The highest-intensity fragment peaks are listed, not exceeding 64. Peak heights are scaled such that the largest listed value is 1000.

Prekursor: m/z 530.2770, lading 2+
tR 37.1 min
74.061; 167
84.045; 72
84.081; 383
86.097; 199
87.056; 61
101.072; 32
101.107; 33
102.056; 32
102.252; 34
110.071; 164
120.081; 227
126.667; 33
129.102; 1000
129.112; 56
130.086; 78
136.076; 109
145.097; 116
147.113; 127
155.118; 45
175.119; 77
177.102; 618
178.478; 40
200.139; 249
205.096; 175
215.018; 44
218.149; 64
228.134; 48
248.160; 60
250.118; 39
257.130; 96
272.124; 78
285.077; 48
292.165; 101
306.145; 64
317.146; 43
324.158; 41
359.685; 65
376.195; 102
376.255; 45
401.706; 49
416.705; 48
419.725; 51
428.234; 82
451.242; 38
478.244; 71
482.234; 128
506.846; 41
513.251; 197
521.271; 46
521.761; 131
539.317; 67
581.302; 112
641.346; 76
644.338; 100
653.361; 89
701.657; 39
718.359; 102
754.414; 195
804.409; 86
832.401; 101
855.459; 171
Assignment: GFTTNYKTK
How sure: 99%
Alternatives: n/a
PTMs: none | Precursor mass error: -0.2 ppm | Observed mass: 1058.539 Da | Stretches of unproven order: G1-F2
Explained peaks: 147.113 y1+, 248.160 y2+, 376.255 y3+, 539.317 y4+, 653.361 y5+, 754.414 y6+, 855.459 y7+, 428.234 y7++, 205.096 b2+, 306.145 b3+, 129.102 y1-H2O+, 130.086 y1-NH3+, 177.102 a2+, 521.271 parent-H2O++, 521.761 parent-NH3++, 317.146 int(TTN), 74.061 immonium T, 84.081 immonium K-NH3, 87.056 immonium N, 101.107 immonium K, 120.081 immonium F, 136.076 immonium Y
Likely interfering peptide: TAKAEAIVYKHGSGR [z=3] - 175.119 y1+, 376.195 y4+, 513.251 y5+, 641.346 y6+, 804.409 y7+

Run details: The study covers Homo sapiens and Mus musculus. Cleaved with trypsin. The instrument in this experiment was Q Exactive.